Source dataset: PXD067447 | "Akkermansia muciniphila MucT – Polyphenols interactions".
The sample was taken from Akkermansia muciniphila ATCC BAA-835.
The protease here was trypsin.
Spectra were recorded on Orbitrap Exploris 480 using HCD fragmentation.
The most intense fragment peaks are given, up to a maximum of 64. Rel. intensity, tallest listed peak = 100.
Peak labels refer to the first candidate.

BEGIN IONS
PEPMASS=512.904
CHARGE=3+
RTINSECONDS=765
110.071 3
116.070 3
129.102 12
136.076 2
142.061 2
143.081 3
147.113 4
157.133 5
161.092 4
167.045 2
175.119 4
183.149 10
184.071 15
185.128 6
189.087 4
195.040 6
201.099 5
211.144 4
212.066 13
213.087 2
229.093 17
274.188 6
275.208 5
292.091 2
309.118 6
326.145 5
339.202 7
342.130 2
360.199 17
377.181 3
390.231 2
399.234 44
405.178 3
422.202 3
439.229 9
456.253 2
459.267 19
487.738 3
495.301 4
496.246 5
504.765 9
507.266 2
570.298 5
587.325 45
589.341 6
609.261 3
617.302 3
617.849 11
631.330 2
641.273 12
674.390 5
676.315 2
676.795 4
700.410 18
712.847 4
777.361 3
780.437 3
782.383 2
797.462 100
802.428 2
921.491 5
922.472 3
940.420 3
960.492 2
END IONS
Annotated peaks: y1 +K = 147.113 | y6 = 676.315 | y7 +T = 777.361 | y8 +Y = 940.420 | y11²⁺ +PDE = 641.273 | y12²⁺ +A = 676.795 | b2 +IA = 185.128 | y1-H2O = 129.102 | y2-NH3²⁺ = 116.070 | a2 = 157.133 | imm H = 110.071 | imm Y = 136.076
Rank 1: IAAPDEYTSHM[Oxidation]GTK, 90%
Formula: C65H101N17O24S; Theoretical neutral mass: 1535.6926 Da; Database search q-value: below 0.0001; Protein match: Beta-ketoacyl-[acyl-carrier-protein] synthase III (fabH, B2UPJ0)
Apparently also in the isolation window: NNPIQVGQR, charge 2, m/z 513.28; its peaks: y1 = 175.119 | b2 = 229.093 | b3 = 326.145 | y3 = 360.199 | b4 = 439.229 | y4 = 459.267 | y5 = 587.325 | y6 = 700.410 | y7 = 797.462